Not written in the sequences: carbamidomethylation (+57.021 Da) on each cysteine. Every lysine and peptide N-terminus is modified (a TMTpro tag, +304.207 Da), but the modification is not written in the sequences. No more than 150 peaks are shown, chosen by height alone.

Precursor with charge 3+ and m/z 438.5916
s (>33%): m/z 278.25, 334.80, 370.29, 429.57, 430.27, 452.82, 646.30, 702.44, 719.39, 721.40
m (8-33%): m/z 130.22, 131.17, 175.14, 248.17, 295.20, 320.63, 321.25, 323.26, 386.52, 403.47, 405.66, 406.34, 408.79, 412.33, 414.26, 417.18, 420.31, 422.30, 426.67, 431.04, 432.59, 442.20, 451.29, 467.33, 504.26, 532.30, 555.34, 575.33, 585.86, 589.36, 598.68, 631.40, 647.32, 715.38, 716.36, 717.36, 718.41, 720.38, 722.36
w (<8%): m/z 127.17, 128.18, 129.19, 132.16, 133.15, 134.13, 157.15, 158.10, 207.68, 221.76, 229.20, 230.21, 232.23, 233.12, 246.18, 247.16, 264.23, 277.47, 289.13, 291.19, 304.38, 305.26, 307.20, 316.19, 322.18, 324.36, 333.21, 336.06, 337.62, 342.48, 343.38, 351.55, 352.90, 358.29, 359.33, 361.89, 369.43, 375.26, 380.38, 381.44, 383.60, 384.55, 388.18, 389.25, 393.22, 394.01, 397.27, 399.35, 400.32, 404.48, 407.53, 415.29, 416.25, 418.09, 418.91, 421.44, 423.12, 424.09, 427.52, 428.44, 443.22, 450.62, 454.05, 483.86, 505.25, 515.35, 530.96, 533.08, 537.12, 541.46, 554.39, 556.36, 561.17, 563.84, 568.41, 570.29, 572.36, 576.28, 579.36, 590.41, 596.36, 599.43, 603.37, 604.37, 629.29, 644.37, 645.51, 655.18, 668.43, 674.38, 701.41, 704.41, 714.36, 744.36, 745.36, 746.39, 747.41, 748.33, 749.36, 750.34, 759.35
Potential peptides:
#1 HLLAASQNR (highly likely)
Chemical formula: C50[13C]7H97N17[15N]2O16; Monoisotopic mass: 1312.7536 Da; Intensity explained: 26%; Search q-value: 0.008
Ions assigned:
646.30 y(6)+
334.80 b(3)++
370.29 b(4)++
278.25 b(2)++
575.33 y(5)+
555.34 b(2)+
647.32 y(6)+ isotope
432.59 precursor-H2O+++
175.14 y(1)+
504.26 y(4)+
442.20 b(1)+
414.26 a(1)+
417.18 y(3)+
405.66 b(5)++
576.28 y(5)+ isotope
556.36 b(2)+ isotope
443.22 b(1)+ isotope
505.25 y(4)+ isotope
289.13 y(2)+
668.43 b(3)+

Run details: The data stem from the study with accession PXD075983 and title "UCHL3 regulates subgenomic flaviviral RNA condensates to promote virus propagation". Source organism: Homo sapiens. Experimental condition: strain: HEK293; material: streptavidin pulldown of cell lysate; extract: biotinylated proteins (BASU proximity labelling, streptavidin enrichment); mixed conditions: ZIKV sfRNA-BoxB or control RNA motif, Zika virus or mock infection. The proteins were cleaved with trypsin. Instrument: Q Exactive HF; fragmentation: CID. The fragment scans are low resolution (about ±0.5 m/z).